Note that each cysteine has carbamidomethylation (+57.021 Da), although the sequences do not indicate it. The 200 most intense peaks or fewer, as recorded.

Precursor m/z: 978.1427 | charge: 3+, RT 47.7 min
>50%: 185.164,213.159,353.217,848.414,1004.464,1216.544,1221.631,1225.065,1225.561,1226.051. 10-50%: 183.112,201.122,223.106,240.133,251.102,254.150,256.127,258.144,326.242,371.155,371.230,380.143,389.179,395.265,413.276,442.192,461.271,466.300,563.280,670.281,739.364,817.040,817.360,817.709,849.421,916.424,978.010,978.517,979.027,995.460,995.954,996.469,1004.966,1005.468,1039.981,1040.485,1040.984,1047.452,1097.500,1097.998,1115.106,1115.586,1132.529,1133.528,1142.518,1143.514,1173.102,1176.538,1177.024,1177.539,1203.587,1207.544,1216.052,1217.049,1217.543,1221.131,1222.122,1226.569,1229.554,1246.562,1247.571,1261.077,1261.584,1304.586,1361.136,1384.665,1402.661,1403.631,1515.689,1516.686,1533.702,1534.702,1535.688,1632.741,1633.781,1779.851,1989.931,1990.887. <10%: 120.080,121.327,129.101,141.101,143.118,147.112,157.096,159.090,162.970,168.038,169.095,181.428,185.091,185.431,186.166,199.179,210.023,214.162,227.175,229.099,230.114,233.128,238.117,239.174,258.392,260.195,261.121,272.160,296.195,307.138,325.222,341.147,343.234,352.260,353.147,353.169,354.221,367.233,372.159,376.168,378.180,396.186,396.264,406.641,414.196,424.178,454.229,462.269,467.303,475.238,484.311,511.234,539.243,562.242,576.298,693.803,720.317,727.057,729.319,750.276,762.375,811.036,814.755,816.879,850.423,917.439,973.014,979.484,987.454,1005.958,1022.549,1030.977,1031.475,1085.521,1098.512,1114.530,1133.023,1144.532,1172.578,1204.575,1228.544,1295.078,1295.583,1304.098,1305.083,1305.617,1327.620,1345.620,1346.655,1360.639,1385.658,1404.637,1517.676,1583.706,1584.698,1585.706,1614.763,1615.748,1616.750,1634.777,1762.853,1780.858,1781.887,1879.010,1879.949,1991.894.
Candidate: VIISAPSADAPMFVMGVN(-nh3)H(ox)EKYDNSLK
Conf.: 0.75
Not ruled out: none
Observed mass: 2931.406 Da
Matched peaks:
185.164 a2
1225.561 y22^2 iso1
213.159 b2
1225.065 y22^2
1216.544 y22-NH3^2
1004.464 y17^2
1004.966 y17^2 iso1
1217.049 y22-NH3^2 iso1
371.155 PSAD internal
1402.661 y12
442.192 PSADA internal
1040.485 y18^2 iso1
1216.052 y22-H2O^2
1533.702 y13
254.150 ISA-H2O internal
1005.468 y17^2 iso2
395.265 b4-H2O
1246.562 y10
461.271 y4
466.300 b5-H2O
1039.981 y18^2
1534.702 y13 iso1
326.242 b3
1217.543 y22-NH3^2 iso2
1989.931 y17-H2O
1632.741 y14
240.133 EK-H2O internal
1097.500 y19^2
1176.538 y21^2
995.954 y17-H2O^2 iso1
995.460 y17-H2O^2
1990.887 y17-NH3
739.364 y6
1515.689 y13-H2O
1040.984 y18^2 iso2
1516.686 y13-H2O iso1
1097.998 y19^2 iso1
183.112 IS-H2O internal
413.276 b4
1779.851 y15
1247.571 y10 iso1
1361.136 y25^2 iso1
1132.529 y9-NH3
1229.554 y10-NH3
1384.665 y12-H2O
201.122 IS internal
256.127 SAP internal
258.144 EK internal
185.091 PS internal
1385.658 y12-H2O iso1
1991.894 y17-NH3 iso1
1614.763 y14-H2O
475.238 PMFV internal
1295.078 y24-H2O^2
186.166 a2 iso1
1304.098 y24^2
147.112 y1
1295.583 y24-H2O^2 iso1
1327.620 y11-H2O
1022.549 b11
214.162 b2 iso1
1031.475 y18-H2O^2 iso1
576.298 y5
1780.858 y15 iso1
238.117 SAP-H2O internal
484.311 b5
376.168 PMF internal
199.179 II-CO internal
467.303 b5-H2O iso1
539.243 PSADAP internal
227.175 II internal
372.159 PSAD internal iso1
1345.620 y11
1360.639 y25^2
1030.977 y18-H2O^2
1228.544 y10-H2O
272.160 ISA internal
260.195 y2
129.101 y1-H2O
229.099 PM internal
816.879 y14^2
157.096 GV internal
141.101 AP-CO internal
169.095 AP internal
120.080 immonium F

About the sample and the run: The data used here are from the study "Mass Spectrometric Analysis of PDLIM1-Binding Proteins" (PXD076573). The biological source of the sample is Homo sapiens. Conditions of this sample: strain: HTR8/SVneo; material: cell lysate; extract: immunoprecipitation (protein A/G beads), SDS-PAGE. The peptides come from proteins digested with trypsin. Recorded with HCD fragmentation (instrument: LTQ Orbitrap Elite).